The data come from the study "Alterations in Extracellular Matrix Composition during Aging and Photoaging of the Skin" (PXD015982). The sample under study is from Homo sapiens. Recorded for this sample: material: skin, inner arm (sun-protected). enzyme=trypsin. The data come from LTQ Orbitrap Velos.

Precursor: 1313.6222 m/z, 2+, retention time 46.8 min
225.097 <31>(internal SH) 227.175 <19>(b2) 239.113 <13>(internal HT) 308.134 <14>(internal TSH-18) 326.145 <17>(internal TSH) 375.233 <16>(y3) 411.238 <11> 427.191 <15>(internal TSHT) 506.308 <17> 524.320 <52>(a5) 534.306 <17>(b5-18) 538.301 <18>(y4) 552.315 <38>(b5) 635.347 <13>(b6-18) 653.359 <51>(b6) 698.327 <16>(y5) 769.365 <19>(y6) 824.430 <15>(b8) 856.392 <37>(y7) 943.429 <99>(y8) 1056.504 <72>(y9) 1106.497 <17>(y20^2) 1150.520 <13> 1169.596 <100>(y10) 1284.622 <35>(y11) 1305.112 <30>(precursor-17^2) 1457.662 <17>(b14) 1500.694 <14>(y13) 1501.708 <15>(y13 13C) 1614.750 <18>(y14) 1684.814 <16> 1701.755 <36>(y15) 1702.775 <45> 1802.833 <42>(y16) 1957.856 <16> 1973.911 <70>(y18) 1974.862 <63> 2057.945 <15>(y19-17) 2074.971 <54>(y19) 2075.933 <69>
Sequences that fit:
#1 LLTSHTGNTSNSEDILSSAC[Carbamidomethyl]YTVR	0.99
Mods: carbamidomethylation on C20
Calculated mass: 2625.2341 Da
Mass error: -1.6 ppm
Backbone bonds with an ion: 17 of 23
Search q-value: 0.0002
Protein: Plakophilin-1 (PKP1, Q13835)
Position in protein: 643-666
Organism: Homo sapiens
Order taken from the database: T3-S4, G7-N8, S12-E13, T22-R24